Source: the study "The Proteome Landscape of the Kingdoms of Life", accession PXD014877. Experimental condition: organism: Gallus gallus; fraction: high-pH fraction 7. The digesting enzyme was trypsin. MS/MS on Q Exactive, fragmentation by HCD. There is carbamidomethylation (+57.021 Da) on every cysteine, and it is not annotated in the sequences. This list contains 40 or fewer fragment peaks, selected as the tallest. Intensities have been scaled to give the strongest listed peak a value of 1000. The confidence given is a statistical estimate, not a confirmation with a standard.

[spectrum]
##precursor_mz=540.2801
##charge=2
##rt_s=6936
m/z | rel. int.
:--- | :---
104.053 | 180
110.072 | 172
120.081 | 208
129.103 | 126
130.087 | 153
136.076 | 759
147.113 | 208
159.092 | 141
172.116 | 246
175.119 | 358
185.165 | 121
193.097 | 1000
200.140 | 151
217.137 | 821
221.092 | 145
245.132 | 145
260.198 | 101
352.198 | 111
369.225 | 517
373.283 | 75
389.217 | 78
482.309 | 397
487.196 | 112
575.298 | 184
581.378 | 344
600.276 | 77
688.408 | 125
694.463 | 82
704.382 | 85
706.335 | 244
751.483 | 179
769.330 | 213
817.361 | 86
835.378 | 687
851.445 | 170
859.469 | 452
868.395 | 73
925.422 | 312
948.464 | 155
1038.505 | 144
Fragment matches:
| m/z | ion |
|---|---|
| 147.113 | y1 +K |
| 260.198 | y2 +I |
| 373.283 | y3 +L |
| 688.408 | y5 +WE |
| 859.469 | y7 +GN |
| 221.092 | b2 +GY |
| 129.103 | y1-H2O |
| 130.087 | y1-NH3 |
| 193.097 | a2 |
| 487.196 | int(GNWE) |
| 136.076 | imm Y |
| 159.092 | imm W |
Peptide: GYGNWELIK
Probability: 0.99
Close rivals: none in contention
Modified residues: none | Monoisotopic mass: 1078.5447 Da | Error: +0.8 ppm | Neutral mass: 1078.546 Da | Cleavage: one end was not made by the enzyme | Residues whose order the peaks leave open: G1-Y2, G3-N4, W5-E6